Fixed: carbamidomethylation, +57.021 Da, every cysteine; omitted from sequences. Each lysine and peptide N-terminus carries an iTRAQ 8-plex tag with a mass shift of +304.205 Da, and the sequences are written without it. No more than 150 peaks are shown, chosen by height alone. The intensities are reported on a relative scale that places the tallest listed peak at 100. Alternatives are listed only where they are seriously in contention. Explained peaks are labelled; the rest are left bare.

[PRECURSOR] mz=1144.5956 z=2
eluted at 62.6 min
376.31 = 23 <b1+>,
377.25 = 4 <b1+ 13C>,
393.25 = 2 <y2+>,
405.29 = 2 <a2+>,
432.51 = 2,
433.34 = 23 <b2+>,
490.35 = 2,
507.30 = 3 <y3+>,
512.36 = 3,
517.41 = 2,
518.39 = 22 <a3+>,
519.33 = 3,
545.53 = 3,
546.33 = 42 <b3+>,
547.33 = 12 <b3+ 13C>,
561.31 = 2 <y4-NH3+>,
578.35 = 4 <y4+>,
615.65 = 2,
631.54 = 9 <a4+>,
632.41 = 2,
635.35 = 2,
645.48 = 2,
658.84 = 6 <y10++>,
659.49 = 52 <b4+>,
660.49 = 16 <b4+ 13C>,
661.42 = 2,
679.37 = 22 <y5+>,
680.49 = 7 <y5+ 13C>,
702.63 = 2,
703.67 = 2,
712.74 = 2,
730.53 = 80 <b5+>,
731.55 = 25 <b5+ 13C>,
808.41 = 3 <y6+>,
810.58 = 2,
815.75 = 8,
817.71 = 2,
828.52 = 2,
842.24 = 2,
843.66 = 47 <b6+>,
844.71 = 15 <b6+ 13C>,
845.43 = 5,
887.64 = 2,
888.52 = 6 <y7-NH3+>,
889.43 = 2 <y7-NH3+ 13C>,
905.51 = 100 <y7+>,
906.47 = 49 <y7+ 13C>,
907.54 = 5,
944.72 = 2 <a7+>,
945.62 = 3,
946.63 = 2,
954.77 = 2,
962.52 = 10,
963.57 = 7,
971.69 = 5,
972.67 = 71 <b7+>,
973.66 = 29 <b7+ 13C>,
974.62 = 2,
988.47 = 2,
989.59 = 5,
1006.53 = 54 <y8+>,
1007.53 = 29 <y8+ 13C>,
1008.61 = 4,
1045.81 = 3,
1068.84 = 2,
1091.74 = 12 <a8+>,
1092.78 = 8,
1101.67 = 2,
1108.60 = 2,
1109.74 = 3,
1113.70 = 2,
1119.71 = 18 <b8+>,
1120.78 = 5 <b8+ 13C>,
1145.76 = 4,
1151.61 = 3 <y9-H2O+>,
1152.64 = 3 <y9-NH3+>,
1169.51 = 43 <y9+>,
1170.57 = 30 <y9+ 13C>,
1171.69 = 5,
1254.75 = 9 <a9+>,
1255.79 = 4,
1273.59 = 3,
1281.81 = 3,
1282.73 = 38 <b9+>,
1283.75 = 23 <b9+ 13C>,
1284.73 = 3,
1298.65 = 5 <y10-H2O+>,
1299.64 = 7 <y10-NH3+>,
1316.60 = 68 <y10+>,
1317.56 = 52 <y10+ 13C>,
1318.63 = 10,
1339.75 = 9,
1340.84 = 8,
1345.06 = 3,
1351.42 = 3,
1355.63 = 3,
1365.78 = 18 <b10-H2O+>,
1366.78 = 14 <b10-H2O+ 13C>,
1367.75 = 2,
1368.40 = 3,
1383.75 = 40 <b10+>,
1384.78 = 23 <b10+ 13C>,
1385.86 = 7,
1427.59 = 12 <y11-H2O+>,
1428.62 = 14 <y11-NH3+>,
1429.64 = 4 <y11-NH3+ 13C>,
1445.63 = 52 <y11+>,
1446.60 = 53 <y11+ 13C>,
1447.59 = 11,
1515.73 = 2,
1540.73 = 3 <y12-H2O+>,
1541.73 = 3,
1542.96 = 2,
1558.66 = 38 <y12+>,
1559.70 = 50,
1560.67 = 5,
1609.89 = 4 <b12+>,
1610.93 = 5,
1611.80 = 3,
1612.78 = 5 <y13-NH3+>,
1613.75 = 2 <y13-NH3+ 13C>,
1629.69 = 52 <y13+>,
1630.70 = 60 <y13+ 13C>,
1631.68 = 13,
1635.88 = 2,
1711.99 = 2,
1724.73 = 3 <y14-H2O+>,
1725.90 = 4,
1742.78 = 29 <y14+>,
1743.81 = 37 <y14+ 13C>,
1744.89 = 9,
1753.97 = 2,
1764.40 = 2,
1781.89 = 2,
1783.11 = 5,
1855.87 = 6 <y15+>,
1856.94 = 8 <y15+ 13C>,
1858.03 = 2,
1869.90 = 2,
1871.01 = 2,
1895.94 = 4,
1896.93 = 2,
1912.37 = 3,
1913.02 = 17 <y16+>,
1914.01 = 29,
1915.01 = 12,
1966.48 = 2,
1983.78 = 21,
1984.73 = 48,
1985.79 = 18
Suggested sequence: AGLLALEFYTPETANW[+31.9898]R [high]
Modified residues: dioxidation on W16
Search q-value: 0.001
Measured neutral mass: 2287.177 Da

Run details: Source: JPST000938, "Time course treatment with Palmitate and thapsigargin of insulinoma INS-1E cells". The sample derives from Rattus rattus. Sample conditions: material: INS-1E insulinoma cells; strain: INS-1E. Protease used: trypsin. MS2 spectra: CID, acquired on LTQ Orbitrap Velos. Fragment m/z values are accurate only to about 0.5.